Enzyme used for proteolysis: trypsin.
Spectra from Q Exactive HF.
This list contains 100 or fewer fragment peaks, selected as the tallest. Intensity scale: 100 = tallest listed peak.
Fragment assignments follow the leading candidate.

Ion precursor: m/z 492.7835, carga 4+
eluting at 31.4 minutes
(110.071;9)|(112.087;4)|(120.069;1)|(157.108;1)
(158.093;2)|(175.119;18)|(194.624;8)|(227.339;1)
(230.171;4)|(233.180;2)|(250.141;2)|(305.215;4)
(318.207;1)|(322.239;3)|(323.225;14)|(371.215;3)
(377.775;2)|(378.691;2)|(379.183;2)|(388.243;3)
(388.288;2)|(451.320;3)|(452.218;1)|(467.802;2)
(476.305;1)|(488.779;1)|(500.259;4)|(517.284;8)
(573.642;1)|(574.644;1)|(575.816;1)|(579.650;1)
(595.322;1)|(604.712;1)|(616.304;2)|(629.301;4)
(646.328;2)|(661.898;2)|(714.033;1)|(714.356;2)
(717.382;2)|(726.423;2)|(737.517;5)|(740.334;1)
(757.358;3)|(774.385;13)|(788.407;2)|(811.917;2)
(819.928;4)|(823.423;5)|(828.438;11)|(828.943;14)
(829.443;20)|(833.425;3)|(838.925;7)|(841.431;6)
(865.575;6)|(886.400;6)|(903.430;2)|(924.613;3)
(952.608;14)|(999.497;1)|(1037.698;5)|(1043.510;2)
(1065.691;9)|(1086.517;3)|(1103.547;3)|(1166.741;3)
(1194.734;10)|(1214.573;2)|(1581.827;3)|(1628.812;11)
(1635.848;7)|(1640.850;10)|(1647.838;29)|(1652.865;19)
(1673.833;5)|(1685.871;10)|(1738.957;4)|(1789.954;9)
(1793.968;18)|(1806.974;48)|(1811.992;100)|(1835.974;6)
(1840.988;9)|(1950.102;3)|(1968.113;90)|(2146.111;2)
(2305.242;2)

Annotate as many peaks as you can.
175.119 (y(1)), 388.243 (y(3)), 194.624 (y(3)++), 517.284 (y(4)), 646.328 (y(5)), 774.385 (y(6)), 903.430 (y(7)), 452.218 (y(7)++), 1103.547 (y(9)), 616.304 (y(10)++), 737.517 (b(1)), 865.575 (b(2)), 952.608 (b(3)), 1065.691 (b(4)), 1194.734 (b(5)), 661.898 (b(6)++), 726.423 (b(7)++), 157.108 (y(1)-H2O), 158.093 (y(1)-NH3), 371.215 (y(3)-NH3), 500.259 (y(4)-NH3), 250.141 (y(4)-H2O++), 629.301 (y(5)-NH3), 757.358 (y(6)-NH3), 378.691 (y(6)-H2O++), 379.183 (y(6)-NH3++), 886.400 (y(7)-NH3), 1086.517 (y(9)-NH3), 1214.573 (y(10)-NH3), 467.802 (b(3)-H2O++), 924.613 (a(3)), 1037.698 (a(4)), 1166.741 (a(5)), 1968.113 (precursor), 112.087 (imm(R-NH3)), 305.215 (intact tag)

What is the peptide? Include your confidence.
[TMTpro]-K[TMTpro]QSLEQEEGRR - 99%